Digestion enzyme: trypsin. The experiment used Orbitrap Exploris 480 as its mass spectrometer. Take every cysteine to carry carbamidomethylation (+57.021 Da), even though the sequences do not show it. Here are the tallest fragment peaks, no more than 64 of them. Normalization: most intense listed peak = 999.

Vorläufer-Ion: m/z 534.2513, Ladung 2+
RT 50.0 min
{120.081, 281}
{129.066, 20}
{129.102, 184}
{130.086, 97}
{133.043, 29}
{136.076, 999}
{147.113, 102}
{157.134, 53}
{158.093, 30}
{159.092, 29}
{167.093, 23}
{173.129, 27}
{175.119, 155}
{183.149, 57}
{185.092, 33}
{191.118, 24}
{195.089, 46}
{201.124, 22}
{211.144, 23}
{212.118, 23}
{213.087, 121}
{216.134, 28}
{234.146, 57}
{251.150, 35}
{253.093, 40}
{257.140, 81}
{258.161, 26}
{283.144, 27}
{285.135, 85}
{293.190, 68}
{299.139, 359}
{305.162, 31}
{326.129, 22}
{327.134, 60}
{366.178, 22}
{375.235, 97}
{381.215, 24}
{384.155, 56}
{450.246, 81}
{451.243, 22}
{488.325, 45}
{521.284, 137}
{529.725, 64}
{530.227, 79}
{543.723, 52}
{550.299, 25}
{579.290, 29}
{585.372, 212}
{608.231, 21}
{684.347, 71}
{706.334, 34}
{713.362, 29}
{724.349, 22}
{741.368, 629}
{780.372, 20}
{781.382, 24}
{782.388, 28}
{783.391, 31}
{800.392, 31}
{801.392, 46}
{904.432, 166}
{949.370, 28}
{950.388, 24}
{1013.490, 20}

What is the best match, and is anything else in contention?
YYGYAGAFR
Reliability: firm, 99%

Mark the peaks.
175.119 is y1 +R, 450.246 is y4 +GAF, 521.284 is y5 +A, 684.347 is y6 +Y, 741.368 is y7 +G, 904.432 is y8 +Y, 327.134 is b2 +YY, 384.155 is b3 +G, 158.093 is y1-NH3, 305.162 is y2-NH3, 724.349 is y7-NH3, 299.139 is a2, 129.066 is int(AG), 120.081 is imm. F, 136.076 is imm. Y

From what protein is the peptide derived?
Serotransferrin (A0A8C4EL87), residues 553 to 561 (shared; other genes: 6).

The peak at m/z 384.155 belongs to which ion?
You are looking at b3 at m/z 384.155, which corresponds to the first 3 residues (YYG), charge 1+.

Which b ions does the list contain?
b2 and b3.